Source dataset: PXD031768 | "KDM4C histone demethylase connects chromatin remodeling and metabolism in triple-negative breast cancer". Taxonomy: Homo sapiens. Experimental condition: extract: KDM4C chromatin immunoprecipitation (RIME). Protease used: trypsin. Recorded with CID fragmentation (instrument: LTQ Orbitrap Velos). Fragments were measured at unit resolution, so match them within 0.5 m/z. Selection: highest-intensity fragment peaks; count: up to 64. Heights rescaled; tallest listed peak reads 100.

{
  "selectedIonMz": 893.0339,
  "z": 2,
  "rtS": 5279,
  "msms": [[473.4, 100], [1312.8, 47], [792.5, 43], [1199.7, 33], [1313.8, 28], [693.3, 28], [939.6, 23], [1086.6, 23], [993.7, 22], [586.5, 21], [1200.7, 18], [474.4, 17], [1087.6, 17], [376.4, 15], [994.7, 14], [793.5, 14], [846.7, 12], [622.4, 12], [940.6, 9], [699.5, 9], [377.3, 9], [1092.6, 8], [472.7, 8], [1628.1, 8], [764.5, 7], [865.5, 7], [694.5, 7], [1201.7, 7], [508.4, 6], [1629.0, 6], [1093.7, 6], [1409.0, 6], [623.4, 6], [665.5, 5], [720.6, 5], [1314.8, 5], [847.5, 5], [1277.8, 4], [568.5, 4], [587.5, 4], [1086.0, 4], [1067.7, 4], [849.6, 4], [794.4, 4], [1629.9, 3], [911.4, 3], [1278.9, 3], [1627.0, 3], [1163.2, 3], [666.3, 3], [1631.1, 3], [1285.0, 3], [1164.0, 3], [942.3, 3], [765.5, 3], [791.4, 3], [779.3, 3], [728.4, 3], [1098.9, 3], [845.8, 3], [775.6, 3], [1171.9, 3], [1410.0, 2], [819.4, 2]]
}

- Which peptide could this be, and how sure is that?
  #1 [TMT6plex]-FMNAVFFLLPK[TMT6plex] [confident, 99%]

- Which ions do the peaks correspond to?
  y1 376.4, y2 473.4, y3 586.5, y4 699.5, y5 846.7, y6 993.7, y7 1092.6, y8 1164.0, y9 1277.8, y10 1409.0, b1 377.3, b2 508.4, b3 622.4, b4 693.3, b5 792.5, b6 939.6, b7 1086.6, b8 1199.7, b9 1312.8, y3-H2O 568.5, a4 665.5, a5 764.5, y2+i 474.4, y3+i 587.5, b3+i 623.4, b4+i 694.5, b5+i 793.5, y5+i 847.5, b6+i 940.6, y6+i 994.7, b7+i 1087.6, y7+i 1093.7, b8+i 1200.7, y9+i 1278.9, b9+i 1313.8

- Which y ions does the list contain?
  y1, y2, y3, y4, y5, y6, y7, y8, y9 and y10.

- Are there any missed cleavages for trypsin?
  There are none.

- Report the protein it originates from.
  DNA-dependent protein kinase catalytic subunit (PRKDC, P78527), residues 2378 to 2388.

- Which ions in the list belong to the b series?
  b1, b2, b3, b4, b5, b6, b7, b8 and b9.